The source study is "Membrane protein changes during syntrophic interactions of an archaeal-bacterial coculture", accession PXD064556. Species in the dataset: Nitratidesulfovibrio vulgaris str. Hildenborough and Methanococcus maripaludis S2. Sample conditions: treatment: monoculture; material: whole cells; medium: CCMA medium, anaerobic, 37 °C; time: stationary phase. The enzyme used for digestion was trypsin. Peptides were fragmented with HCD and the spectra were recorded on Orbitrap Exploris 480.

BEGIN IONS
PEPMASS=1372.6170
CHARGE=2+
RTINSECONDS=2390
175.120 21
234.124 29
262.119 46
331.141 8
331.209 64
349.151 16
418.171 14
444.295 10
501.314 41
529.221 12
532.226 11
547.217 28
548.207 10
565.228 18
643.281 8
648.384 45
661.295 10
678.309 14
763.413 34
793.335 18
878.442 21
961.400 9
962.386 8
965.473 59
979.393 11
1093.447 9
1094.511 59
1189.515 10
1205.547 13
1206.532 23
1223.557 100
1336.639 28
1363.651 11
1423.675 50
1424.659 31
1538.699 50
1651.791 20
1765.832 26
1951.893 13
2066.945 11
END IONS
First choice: NFSSELDGENLDSIEESDDFGIGVR
Assignment confidence: near certain, 99%
Next best: nothing close
Elemental formula: C115H174N30O48
Calculated mass: 2743.2097 Da
Error: +3.6 ppm
Bonds covered: 20 of 24
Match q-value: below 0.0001
Source protein: Modulator of DNA gyrase (MMP1525, Q6LX28)
Protein's organism: Methanococcus maripaludis
Neutral mass: 2743.219 Da
Stretches of unproven order: N1-F2, S4-E5, G8-E9, G23-V24
Fragment matches:
- y1, 175.120
- a2, 234.124
- b2, 262.119
- b3-H2O, 331.141
- y3, 331.209
- b3, 349.151
- b4-H2O, 418.171
- y4, 444.295
- y5, 501.314
- b5-H2O, 547.217
- b5, 565.228
- y6, 648.384
- b6, 678.309
- y7, 763.413
- b7, 793.335
- y8, 878.442
- b9-H2O, 961.400
- b9-NH3, 962.386
- y9, 965.473
- b10, 1093.447
- y10, 1094.511
- b11-NH3, 1189.515
- y11-H2O, 1205.547
- b11, 1206.532
- y11, 1223.557
- y12, 1336.639
- y13, 1423.675
- y14, 1538.699
- y15, 1651.791
- y16, 1765.832
- y18, 1951.893